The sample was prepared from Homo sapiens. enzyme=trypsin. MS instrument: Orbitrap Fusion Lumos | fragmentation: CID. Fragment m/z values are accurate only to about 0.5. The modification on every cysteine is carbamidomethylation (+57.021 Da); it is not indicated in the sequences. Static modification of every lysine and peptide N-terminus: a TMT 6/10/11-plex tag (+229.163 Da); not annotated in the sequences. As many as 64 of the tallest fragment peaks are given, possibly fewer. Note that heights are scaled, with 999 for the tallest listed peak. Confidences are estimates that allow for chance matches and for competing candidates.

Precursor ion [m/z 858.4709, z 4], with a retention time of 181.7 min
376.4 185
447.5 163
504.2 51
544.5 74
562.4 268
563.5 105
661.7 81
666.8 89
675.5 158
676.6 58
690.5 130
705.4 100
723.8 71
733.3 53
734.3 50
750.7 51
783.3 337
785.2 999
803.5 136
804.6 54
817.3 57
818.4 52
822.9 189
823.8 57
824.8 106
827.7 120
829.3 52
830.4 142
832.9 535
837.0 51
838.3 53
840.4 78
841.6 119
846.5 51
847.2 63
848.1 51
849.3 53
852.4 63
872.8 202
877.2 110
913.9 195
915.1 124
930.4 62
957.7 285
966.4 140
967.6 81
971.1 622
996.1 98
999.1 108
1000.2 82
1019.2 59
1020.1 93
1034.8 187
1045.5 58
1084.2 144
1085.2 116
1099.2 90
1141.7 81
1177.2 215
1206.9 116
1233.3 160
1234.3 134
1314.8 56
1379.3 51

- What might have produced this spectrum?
  * ELNHLAVDEASGVVYLGAVNALYQLDAK (confident, 99%)

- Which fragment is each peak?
  b14^2 at 832.9 | b13^2 at 783.3 | y3 at 562.4 | b15^2 at 913.9 | b18^2 at 1034.8 | y1 at 376.4 | y2 at 447.5 | b22^2 at 1233.3 | y4 at 675.5 | b19^2 at 1084.2 | y5 at 803.5 | b17^2 at 999.1 | y3 isotope at 563.5 | b10^2 at 661.7 | y4 isotope at 676.6 | b23^2 at 1314.8 | y5 isotope at 804.6

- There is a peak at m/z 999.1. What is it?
  The peak at m/z 999.1 is b17^2: the first 17 residues (ELNHLAVDEASGVVYLG), charge 2+.